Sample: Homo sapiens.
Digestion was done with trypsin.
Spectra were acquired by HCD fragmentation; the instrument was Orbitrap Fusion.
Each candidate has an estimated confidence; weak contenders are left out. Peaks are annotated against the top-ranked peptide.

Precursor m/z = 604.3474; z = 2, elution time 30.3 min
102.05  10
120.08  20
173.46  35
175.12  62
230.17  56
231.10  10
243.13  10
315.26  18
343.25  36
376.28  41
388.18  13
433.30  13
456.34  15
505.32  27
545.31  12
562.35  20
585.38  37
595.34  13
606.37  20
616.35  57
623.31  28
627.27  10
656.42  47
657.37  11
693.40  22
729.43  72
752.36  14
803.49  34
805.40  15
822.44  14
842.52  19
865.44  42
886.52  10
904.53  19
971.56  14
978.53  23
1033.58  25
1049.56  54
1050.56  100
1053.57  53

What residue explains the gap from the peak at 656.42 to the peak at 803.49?
A residue mass of 147.07, that of phenylalanine (F), matches the observed gap of 147.07.

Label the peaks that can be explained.
- y1, 175.12
- cleaved tag, 230.17
- b4, 656.42
- y7, 865.44
- b3, 585.38
- b1, 343.25
- b5, 803.49
- y5, 623.31
- b7, 1033.58
- imm. F, 120.08
- b6, 904.53
- a1, 315.26
- b2, 456.34
- y6, 752.36
- y3-NH3, 388.18
- p-H2O++, 595.34
- b6-H2O, 886.52
- imm. E, 102.05

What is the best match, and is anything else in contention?
(+229.16)-LLEAFTER
Assignment confidence: 0.99
Alternative assignments: none in contention

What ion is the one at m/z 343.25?
m/z 343.25 is assigned as b1, that is, the first residue (L), charge 1+.

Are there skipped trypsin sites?
None.

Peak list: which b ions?
b1, b2, b3, b4, b5, b6 and b7.